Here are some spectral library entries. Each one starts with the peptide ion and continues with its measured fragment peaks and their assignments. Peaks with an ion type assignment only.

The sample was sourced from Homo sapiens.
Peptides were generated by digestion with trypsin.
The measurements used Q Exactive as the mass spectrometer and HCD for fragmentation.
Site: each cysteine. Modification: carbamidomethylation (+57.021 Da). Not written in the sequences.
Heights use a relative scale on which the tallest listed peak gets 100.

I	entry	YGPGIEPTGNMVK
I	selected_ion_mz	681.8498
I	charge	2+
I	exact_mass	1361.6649
mz         INTENSITY  annotation
--------------------------------
129.104    21         y1-H2O
130.087    10         y1-NH3
136.077    27         imm. Y
147.115    28         y1
212.105    14         internal-GPG
268.167    18         internal-PGI
325.191    8          internal-GPGI
375.172    12         b4
397.213    25         internal-PGIE
460.259    37         a5
488.257    8          b5
571.805    54         y11++
746.396    100        y7
857.427    24         y8-H2O
875.442    57         y8
971.493    12         y9-NH3
988.516    17         y9
1045.552   26         y10
END
Probability correct: 0.99

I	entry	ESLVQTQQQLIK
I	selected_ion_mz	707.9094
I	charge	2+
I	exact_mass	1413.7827
mz         INTENSITY  annotation
--------------------------------
101.072    31         imm. Q
102.056    31         a1
129.104    66         y1-H2O
130.088    23         y1-NH3
147.115    73         y1
199.074    28         b2-H2O
217.084    37         b2
260.199    24         y2
312.159    84         b3-H2O
330.172    55         b3
401.243    12         a4
411.230    14         b4-H2O
429.239    13         b4
484.792    15         y8-H2O++
769.372    16         b7-NH3
858.514    78         y7
968.545    13         y8-H2O
969.560    53         y8-NH3
986.568    100        y8
1085.628   39         y9
END
Probability correct: 0.99

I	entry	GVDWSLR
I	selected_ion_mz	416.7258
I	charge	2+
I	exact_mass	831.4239
mz         INTENSITY  annotation
--------------------------------
60.045     13         imm. S
72.082     66         imm. V
86.098     100        imm. L/I
88.040     10         imm. D
129.104    79         a2
157.099    17         b2
158.095    4          y1-NH3
159.097    6          imm. W
173.131    17         internal-SL-CO
175.121    31         y1
201.125    13         internal-SL
271.179    4          y2-NH3
288.207    13         y2
375.239    12         y3
561.322    15         y4
676.352    27         y5
END
Probability correct: 0.98

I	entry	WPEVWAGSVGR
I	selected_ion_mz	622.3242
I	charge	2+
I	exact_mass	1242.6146
mz         INTENSITY  annotation
--------------------------------
102.056    49         imm. E
159.095    81         a1
175.122    63         y1
413.186    26         b3
475.262    56         y5
529.283    35         y10++
546.308    69         y6
732.389    100        y7
826.395    22         b7
831.449    47         y8
960.500    41         y9
1057.560   62         y10
END
Probability correct: 0.99

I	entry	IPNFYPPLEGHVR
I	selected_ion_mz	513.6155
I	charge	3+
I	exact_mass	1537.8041
mz         INTENSITY  annotation
--------------------------------
110.073    62         imm. H
120.082    62         imm. F
136.078    100        imm. Y
175.120    47         y1
183.151    77         a2
211.147    45         b2
359.177    26         internal-PNF
452.760    77         y8++
468.273    45         y4
597.315    52         y5
635.319    35         b5
710.395    19         y6
807.447    47         y7
904.504    51         y8
END
Probability correct: 0.99